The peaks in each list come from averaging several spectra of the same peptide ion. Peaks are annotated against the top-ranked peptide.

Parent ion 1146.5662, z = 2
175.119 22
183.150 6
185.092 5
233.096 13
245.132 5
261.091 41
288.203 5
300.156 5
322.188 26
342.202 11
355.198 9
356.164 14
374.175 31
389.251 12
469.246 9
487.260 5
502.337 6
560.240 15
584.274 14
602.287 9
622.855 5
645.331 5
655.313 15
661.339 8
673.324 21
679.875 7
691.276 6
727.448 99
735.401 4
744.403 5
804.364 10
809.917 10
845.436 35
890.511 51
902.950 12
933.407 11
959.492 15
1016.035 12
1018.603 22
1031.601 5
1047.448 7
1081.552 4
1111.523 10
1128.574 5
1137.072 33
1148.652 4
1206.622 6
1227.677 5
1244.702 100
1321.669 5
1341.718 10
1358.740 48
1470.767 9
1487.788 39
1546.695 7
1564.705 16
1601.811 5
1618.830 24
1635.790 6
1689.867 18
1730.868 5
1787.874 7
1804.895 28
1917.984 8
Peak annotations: 175.12 y1+, 288.20 y2+, 389.25 y3+, 502.34 y4+, 727.45 y6+, 890.51 y7+, 1018.60 y8+, 1244.70 y10+, 622.86 y10++, 261.09 b2+, 374.18 b3+, 487.26 b4+, 602.29 b5+, 673.32 b6+, 804.36 b7+, 933.41 b8+, 1227.68 y10-NH3+, 1341.72 y11-H2O+, 1470.77 y12-H2O+, 1601.81 y13-H2O+, 1787.87 y15-H2O+, 356.16 b3-H2O+, 469.25 b4-H2O+, 584.27 b5-H2O+, 655.31 b6-H2O+, 233.10 a2+, 645.33 a6+, 245.13 ML internal, 300.16 LDA internal, 342.20 LLD internal, 355.20 PEK internal
Candidate: EMLLDAMEN[Deamidated]PEKYPQLTIR
Est. probability: 0.99
Mods: deamidation on N9 | Elemental formula: C100H162N24O33S2 | Backbone bonds with an ion: 15 of 18 | Source protein: Formate acetyltransferase 1 (pflB, P09373) | Protein positions: 714-732 | Protein's organism: Escherichia coli

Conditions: Material from Escherichia coli was analysed. The experiment used HCD for fragmentation.